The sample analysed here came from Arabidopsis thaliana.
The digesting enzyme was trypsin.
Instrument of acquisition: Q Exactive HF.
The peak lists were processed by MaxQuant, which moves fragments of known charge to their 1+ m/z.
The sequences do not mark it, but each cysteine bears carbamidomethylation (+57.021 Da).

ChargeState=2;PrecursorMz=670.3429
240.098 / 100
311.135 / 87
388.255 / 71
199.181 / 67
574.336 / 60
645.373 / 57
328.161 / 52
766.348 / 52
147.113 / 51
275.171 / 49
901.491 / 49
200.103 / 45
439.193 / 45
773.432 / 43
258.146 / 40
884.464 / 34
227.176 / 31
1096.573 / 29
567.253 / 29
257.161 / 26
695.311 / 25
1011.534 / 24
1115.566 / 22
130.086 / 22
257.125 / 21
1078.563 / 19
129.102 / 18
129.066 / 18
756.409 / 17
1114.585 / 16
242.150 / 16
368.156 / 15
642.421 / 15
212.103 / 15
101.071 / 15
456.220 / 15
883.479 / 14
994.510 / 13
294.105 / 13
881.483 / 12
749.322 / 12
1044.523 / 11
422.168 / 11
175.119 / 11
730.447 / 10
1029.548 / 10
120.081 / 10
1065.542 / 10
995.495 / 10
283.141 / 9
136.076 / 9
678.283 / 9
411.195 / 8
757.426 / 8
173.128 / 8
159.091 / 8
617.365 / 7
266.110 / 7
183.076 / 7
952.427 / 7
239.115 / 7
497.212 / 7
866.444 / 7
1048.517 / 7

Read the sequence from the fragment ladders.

A precursor at m/z 670.3429 with charge 2+ means a neutral mass of 1338.671 Da.

From a start of water plus a proton (19.018), the y ions read from the C-terminal end:
y1 147.113: +128.095 = K
y2 275.171: +128.058 = Q
y3 388.255: +113.084 = L/I
y4 574.336: +186.081 = W
y5 645.373: +71.037 = A
y6 773.432: +128.059 = Q
y7 901.491: +128.059 = Q
y8 1029.548: +128.057 = Q
Delta mass, final y ion to intact peptide (MH+): 310.13 = a gap, perhaps F + Y

The b ions, taken from the N-terminus, build up from a proton (1.007):
b? 240.098: +239.091 = residues not identified by this step
b? 311.135: +71.037 = A
b? 439.193: +128.058 = Q
b? 567.253: +128.060 = Q
b? 695.311: +128.058 = Q
b? 766.348: +71.037 = A
b? 952.427: +186.079 = W
Step from the last b ion to MH+ less water: 369.24 = residues not identified by this step

These singly charged ions give only part of the sequence: [gap 239.091]AQQQAWLQK. Mass does not tell L from I, so L stands for either.

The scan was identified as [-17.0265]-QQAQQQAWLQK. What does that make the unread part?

- [-17.0265]-QQ: calculated 239.091, observed 239.091
The whole peptide comes to 1338.668 Da, against 1338.671 measured.

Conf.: confident, 99%
Peaks accounted for: Imm-Q = 101.071, y1-H2O = 129.102, y1-NH3 = 130.086, y1 = 147.113, Imm-W = 159.091, int(QA) = 200.103, a2 = 212.103, b2 = 240.098, int(LQ) = 242.150, int(QQ) = 257.125, y2-H2O = 257.161, y2-NH3 = 258.146, y2 = 275.171, a3 = 283.141, b3-NH3 = 294.105, b3 = 311.135, int(QAQ) = 328.161, y3 = 388.255, b4-NH3 = 422.168, b4 = 439.193, int(QAQQ) = 456.220, b5 = 567.253, y4 = 574.336, y5 = 645.373, b6-NH3 = 678.283, b6 = 695.311, b7-NH3 = 749.322, y6-NH3 = 756.409, b7 = 766.348, y6 = 773.432, y7-NH3 = 884.464, y7 = 901.491, b8 = 952.427, y8 = 1029.548